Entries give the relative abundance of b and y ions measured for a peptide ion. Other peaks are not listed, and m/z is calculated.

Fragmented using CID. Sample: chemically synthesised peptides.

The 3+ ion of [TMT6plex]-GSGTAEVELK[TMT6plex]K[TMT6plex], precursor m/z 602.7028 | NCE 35
Mz:188.642, RelativeIntensity:2, ion:y1 2+
Mz:287.192, RelativeIntensity:4, ion:b1
Mz:367.270, RelativeIntensity:8, ion:y2 2+
Mz:374.224, RelativeIntensity:6, ion:b2
Mz:376.276, RelativeIntensity:40, ion:y1
Mz:423.812, RelativeIntensity:66, ion:y3 2+
Mz:431.245, RelativeIntensity:4, ion:b3
Mz:488.334, RelativeIntensity:36, ion:y4 2+
Mz:532.293, RelativeIntensity:16, ion:b4
Mz:537.868, RelativeIntensity:100, ion:y5 2+
Mz:637.908, RelativeIntensity:14, ion:y7 2+
Mz:688.432, RelativeIntensity:11, ion:y8 2+
Mz:715.916, RelativeIntensity:68, ion:b10 2+
Mz:716.942, RelativeIntensity:28, ion:y9 2+
Mz:732.373, RelativeIntensity:60, ion:b6
Mz:733.534, RelativeIntensity:34, ion:y2
Mz:760.458, RelativeIntensity:16, ion:y10 2+
Mz:831.441, RelativeIntensity:14, ion:b7
Mz:846.618, RelativeIntensity:11, ion:y3
Mz:960.484, RelativeIntensity:31, ion:b8
Mz:975.660, RelativeIntensity:9, ion:y4
Mz:1073.568, RelativeIntensity:5, ion:b9
Mz:1074.729, RelativeIntensity:10, ion:y5
Mz:1203.771, RelativeIntensity:1, ion:y6
Mz:1274.808, RelativeIntensity:2, ion:y7

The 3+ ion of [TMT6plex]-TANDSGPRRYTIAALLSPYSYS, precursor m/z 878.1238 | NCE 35
Mz:516.298, RelativeIntensity:2, ion:b3
Mz:616.261, RelativeIntensity:3, ion:y5
Mz:631.325, RelativeIntensity:37, ion:b4
Mz:703.293, RelativeIntensity:2, ion:y6
Mz:816.936, RelativeIntensity:1, ion:b13 2+
Mz:852.455, RelativeIntensity:3, ion:b14 2+
Mz:908.997, RelativeIntensity:4, ion:b15 2+
Mz:929.461, RelativeIntensity:1, ion:y8
Mz:958.007, RelativeIntensity:4, ion:y17 2+
Mz:965.539, RelativeIntensity:5, ion:b16 2+
Mz:1000.499, RelativeIntensity:9, ion:y9
Mz:1001.523, RelativeIntensity:100, ion:y18 2+
Mz:1009.055, RelativeIntensity:6, ion:b17 2+
Mz:1139.113, RelativeIntensity:4, ion:b19 2+
Mz:1151.577, RelativeIntensity:2, ion:y21 2+
Mz:1182.629, RelativeIntensity:4, ion:b20 2+

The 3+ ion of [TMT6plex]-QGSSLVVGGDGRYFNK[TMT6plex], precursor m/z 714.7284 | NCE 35
Mz:358.229, RelativeIntensity:14, ion:b1
Mz:376.276, RelativeIntensity:18, ion:y1
Mz:415.250, RelativeIntensity:4, ion:b2
Mz:490.319, RelativeIntensity:25, ion:y2
Mz:502.282, RelativeIntensity:7, ion:b3
Mz:564.804, RelativeIntensity:4, ion:y7 2+
Mz:589.314, RelativeIntensity:18, ion:b4
Mz:621.825, RelativeIntensity:7, ion:y9 2+
Mz:637.387, RelativeIntensity:32, ion:y3
Mz:671.867, RelativeIntensity:29, ion:b12 2+
Mz:702.398, RelativeIntensity:25, ion:b5
Mz:777.435, RelativeIntensity:14, ion:y12 2+
Mz:800.450, RelativeIntensity:36, ion:y4
Mz:801.467, RelativeIntensity:61, ion:b6
Mz:820.952, RelativeIntensity:7, ion:y13 2+
Mz:864.468, RelativeIntensity:7, ion:y14 2+
Mz:883.955, RelativeIntensity:21, ion:b15 2+
Mz:892.978, RelativeIntensity:89, ion:y15 2+
Mz:900.535, RelativeIntensity:29, ion:b7
Mz:957.557, RelativeIntensity:32, ion:b8
Mz:1013.573, RelativeIntensity:7, ion:y6
Mz:1014.578, RelativeIntensity:14, ion:b9
Mz:1128.600, RelativeIntensity:7, ion:y7
Mz:1129.605, RelativeIntensity:100, ion:b10
Mz:1185.621, RelativeIntensity:4, ion:y8
Mz:1242.643, RelativeIntensity:7, ion:y9

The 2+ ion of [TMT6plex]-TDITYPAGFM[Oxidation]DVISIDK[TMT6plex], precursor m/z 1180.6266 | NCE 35
Mz:376.276, RelativeIntensity:24, ion:y1
Mz:446.245, RelativeIntensity:29, ion:b2
Mz:491.303, RelativeIntensity:6, ion:y2
Mz:559.329, RelativeIntensity:13, ion:b3
Mz:604.387, RelativeIntensity:6, ion:y3
Mz:660.377, RelativeIntensity:25, ion:b4
Mz:685.365, RelativeIntensity:1, ion:y10 2+
Mz:691.419, RelativeIntensity:27, ion:y4
Mz:769.410, RelativeIntensity:3, ion:y12 2+
Mz:804.503, RelativeIntensity:11, ion:y5
Mz:823.440, RelativeIntensity:75, ion:b5
Mz:850.942, RelativeIntensity:1, ion:y13 2+
Mz:903.571, RelativeIntensity:36, ion:y6
Mz:920.493, RelativeIntensity:8, ion:b6
Mz:958.008, RelativeIntensity:1, ion:y15 2+
Mz:991.530, RelativeIntensity:11, ion:b7
Mz:1015.521, RelativeIntensity:1, ion:y16 2+
Mz:1018.598, RelativeIntensity:4, ion:y7
Mz:1048.551, RelativeIntensity:8, ion:b8
Mz:1165.634, RelativeIntensity:5, ion:y8
Mz:1195.620, RelativeIntensity:6, ion:b9
Mz:1312.702, RelativeIntensity:7, ion:y9
Mz:1342.655, RelativeIntensity:4, ion:b10
Mz:1369.724, RelativeIntensity:15, ion:y10
Mz:1440.761, RelativeIntensity:5, ion:y11
Mz:1457.682, RelativeIntensity:22, ion:b11
Mz:1537.813, RelativeIntensity:100, ion:y12
Mz:1556.750, RelativeIntensity:6, ion:b12
Mz:1669.834, RelativeIntensity:13, ion:b13
Mz:1700.877, RelativeIntensity:9, ion:y13
Mz:1801.924, RelativeIntensity:11, ion:y14
Mz:1869.951, RelativeIntensity:4, ion:b15
Mz:1915.008, RelativeIntensity:14, ion:y15
Mz:1984.978, RelativeIntensity:24, ion:b16

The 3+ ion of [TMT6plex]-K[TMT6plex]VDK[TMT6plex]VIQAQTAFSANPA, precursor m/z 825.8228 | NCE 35
Mz:401.265, RelativeIntensity:1, ion:b3 2+
Mz:606.288, RelativeIntensity:1, ion:y6
Mz:685.971, RelativeIntensity:3, ion:b6 2+
Mz:686.497, RelativeIntensity:2, ion:b2
Mz:750.000, RelativeIntensity:3, ion:b7 2+
Mz:785.518, RelativeIntensity:2, ion:b8 2+
Mz:801.523, RelativeIntensity:1, ion:b3
Mz:849.548, RelativeIntensity:4, ion:b9 2+
Mz:900.072, RelativeIntensity:7, ion:b10 2+
Mz:935.590, RelativeIntensity:16, ion:b11 2+
Mz:1009.124, RelativeIntensity:11, ion:b12 2+
Mz:1052.640, RelativeIntensity:5, ion:b13 2+
Mz:1088.159, RelativeIntensity:11, ion:b14 2+
Mz:1145.180, RelativeIntensity:100, ion:b15 2+

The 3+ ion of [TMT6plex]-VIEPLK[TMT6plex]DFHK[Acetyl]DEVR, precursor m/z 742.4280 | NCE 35
Mz:274.187, RelativeIntensity:19, ion:y2
Mz:329.239, RelativeIntensity:13, ion:b1
Mz:344.685, RelativeIntensity:1, ion:y5 2+
Mz:403.230, RelativeIntensity:22, ion:y3
Mz:413.214, RelativeIntensity:2, ion:y6 2+
Mz:442.323, RelativeIntensity:12, ion:b2
Mz:518.257, RelativeIntensity:3, ion:y4
Mz:544.262, RelativeIntensity:5, ion:y8 2+
Mz:569.884, RelativeIntensity:18, ion:b6 2+
Mz:571.365, RelativeIntensity:38, ion:b3
Mz:627.397, RelativeIntensity:90, ion:b7 2+
Mz:668.418, RelativeIntensity:5, ion:b4
Mz:688.362, RelativeIntensity:13, ion:y5
Mz:700.931, RelativeIntensity:10, ion:b8 2+
Mz:722.891, RelativeIntensity:40, ion:y9 2+
Mz:769.461, RelativeIntensity:16, ion:b9 2+
Mz:779.433, RelativeIntensity:10, ion:y10 2+
Mz:781.502, RelativeIntensity:4, ion:b5
Mz:825.421, RelativeIntensity:13, ion:y6
Mz:827.959, RelativeIntensity:65, ion:y11 2+
Mz:854.514, RelativeIntensity:12, ion:b10 2+
Mz:892.481, RelativeIntensity:11, ion:y12 2+
Mz:912.027, RelativeIntensity:100, ion:b11 2+
Mz:949.023, RelativeIntensity:38, ion:y13 2+
Mz:972.490, RelativeIntensity:46, ion:y7
Mz:976.548, RelativeIntensity:62, ion:b12 2+
Mz:1026.083, RelativeIntensity:26, ion:b13 2+
Mz:1087.517, RelativeIntensity:6, ion:y8
Mz:1138.760, RelativeIntensity:2, ion:b6
Mz:1253.787, RelativeIntensity:6, ion:b7
Mz:1444.775, RelativeIntensity:1, ion:y9

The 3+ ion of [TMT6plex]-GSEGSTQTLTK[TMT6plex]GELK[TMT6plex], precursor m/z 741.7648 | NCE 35
Mz:374.224, RelativeIntensity:7, ion:b2
Mz:376.276, RelativeIntensity:33, ion:y1
Mz:489.360, RelativeIntensity:47, ion:y2
Mz:503.266, RelativeIntensity:30, ion:b3
Mz:516.845, RelativeIntensity:20, ion:y5 2+
Mz:560.288, RelativeIntensity:10, ion:b4
Mz:567.368, RelativeIntensity:33, ion:y6 2+
Mz:618.402, RelativeIntensity:10, ion:y3
Mz:623.910, RelativeIntensity:20, ion:y7 2+
Mz:647.320, RelativeIntensity:17, ion:b5
Mz:674.434, RelativeIntensity:23, ion:y8 2+
Mz:675.424, RelativeIntensity:80, ion:y4
Mz:748.367, RelativeIntensity:7, ion:b6
Mz:774.935, RelativeIntensity:53, ion:b11 2+
Mz:788.987, RelativeIntensity:17, ion:y10 2+
Mz:803.446, RelativeIntensity:13, ion:b12 2+
Mz:832.503, RelativeIntensity:13, ion:y11 2+
Mz:861.014, RelativeIntensity:63, ion:y12 2+
Mz:867.967, RelativeIntensity:100, ion:b13 2+
Mz:876.426, RelativeIntensity:20, ion:b7
Mz:924.509, RelativeIntensity:50, ion:b14 2+
Mz:925.535, RelativeIntensity:23, ion:y13 2+
Mz:969.051, RelativeIntensity:10, ion:y14 2+
Mz:977.474, RelativeIntensity:20, ion:b8
Mz:1090.558, RelativeIntensity:17, ion:b9
Mz:1133.729, RelativeIntensity:17, ion:y6
Mz:1191.605, RelativeIntensity:10, ion:b10
Mz:1246.813, RelativeIntensity:7, ion:y7
Mz:1347.861, RelativeIntensity:3, ion:y8

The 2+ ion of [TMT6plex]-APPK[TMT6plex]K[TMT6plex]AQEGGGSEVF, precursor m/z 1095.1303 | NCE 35
Mz:704.966, RelativeIntensity:5, ion:b7 2+
Mz:769.487, RelativeIntensity:9, ion:b8 2+
Mz:797.998, RelativeIntensity:2, ion:b9 2+
Mz:826.509, RelativeIntensity:3, ion:b10 2+
Mz:847.978, RelativeIntensity:4, ion:y12 2+
Mz:852.571, RelativeIntensity:1, ion:b4
Mz:855.019, RelativeIntensity:4, ion:b11 2+
Mz:896.504, RelativeIntensity:2, ion:y13 2+
Mz:898.535, RelativeIntensity:6, ion:b12 2+
Mz:909.395, RelativeIntensity:1, ion:y9
Mz:945.030, RelativeIntensity:100, ion:y14 2+
Mz:963.057, RelativeIntensity:43, ion:b13 2+
Mz:980.432, RelativeIntensity:3, ion:y10
Mz:1012.591, RelativeIntensity:29, ion:b14 2+
Mz:1209.829, RelativeIntensity:2, ion:b5
Mz:1280.866, RelativeIntensity:2, ion:b6
Mz:1337.690, RelativeIntensity:2, ion:y11
Mz:1408.924, RelativeIntensity:2, ion:b7
Mz:1537.967, RelativeIntensity:1, ion:b8
Mz:1792.000, RelativeIntensity:1, ion:y13
Mz:1889.053, RelativeIntensity:11, ion:y14

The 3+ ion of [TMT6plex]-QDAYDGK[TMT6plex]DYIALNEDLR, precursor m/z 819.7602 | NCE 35
Mz:288.203, RelativeIntensity:25, ion:y2
Mz:358.229, RelativeIntensity:4, ion:b1
Mz:403.230, RelativeIntensity:1, ion:y3
Mz:472.264, RelativeIntensity:2, ion:y8 2+
Mz:473.256, RelativeIntensity:19, ion:b2
Mz:544.293, RelativeIntensity:5, ion:b3
Mz:618.835, RelativeIntensity:4, ion:b7 2+
Mz:646.315, RelativeIntensity:2, ion:y5
Mz:676.348, RelativeIntensity:1, ion:b8 2+
Mz:707.356, RelativeIntensity:6, ion:b4
Mz:757.880, RelativeIntensity:15, ion:b9 2+
Mz:759.400, RelativeIntensity:4, ion:y6
Mz:789.938, RelativeIntensity:2, ion:y11 2+
Mz:822.383, RelativeIntensity:7, ion:b5
Mz:830.437, RelativeIntensity:4, ion:y7
Mz:849.941, RelativeIntensity:12, ion:b11 2+
Mz:875.962, RelativeIntensity:1, ion:y13 2+
Mz:879.405, RelativeIntensity:2, ion:b6
Mz:906.483, RelativeIntensity:7, ion:b12 2+
Mz:943.521, RelativeIntensity:2, ion:y8
Mz:957.494, RelativeIntensity:1, ion:y14 2+
Mz:963.504, RelativeIntensity:5, ion:b13 2+
Mz:993.013, RelativeIntensity:8, ion:y15 2+
Mz:1028.025, RelativeIntensity:7, ion:b14 2+
Mz:1050.526, RelativeIntensity:5, ion:y16 2+
Mz:1085.539, RelativeIntensity:100, ion:b15 2+
Mz:1106.584, RelativeIntensity:14, ion:y9
Mz:1142.081, RelativeIntensity:4, ion:b16 2+
Mz:1221.611, RelativeIntensity:1, ion:y10
Mz:1351.689, RelativeIntensity:2, ion:b8
Mz:1698.874, RelativeIntensity:2, ion:b11

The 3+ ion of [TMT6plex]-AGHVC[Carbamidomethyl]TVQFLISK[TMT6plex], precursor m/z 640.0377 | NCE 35
Mz:248.147, RelativeIntensity:1, ion:b3 2+
Mz:377.697, RelativeIntensity:18, ion:b5 2+
Mz:428.221, RelativeIntensity:3, ion:b6 2+
Mz:463.308, RelativeIntensity:4, ion:y2
Mz:477.755, RelativeIntensity:15, ion:b7 2+
Mz:495.288, RelativeIntensity:4, ion:b3
Mz:576.392, RelativeIntensity:100, ion:y3
Mz:594.356, RelativeIntensity:6, ion:b4
Mz:615.319, RelativeIntensity:81, ion:b9 2+
Mz:671.861, RelativeIntensity:85, ion:b10 2+
Mz:689.476, RelativeIntensity:41, ion:y4
Mz:728.403, RelativeIntensity:46, ion:b11 2+
Mz:754.387, RelativeIntensity:3, ion:b5
Mz:771.919, RelativeIntensity:31, ion:b12 2+
Mz:836.544, RelativeIntensity:26, ion:y5
Mz:855.434, RelativeIntensity:1, ion:b6
Mz:954.503, RelativeIntensity:12, ion:b7
Mz:964.603, RelativeIntensity:15, ion:y6
Mz:1082.561, RelativeIntensity:1, ion:b8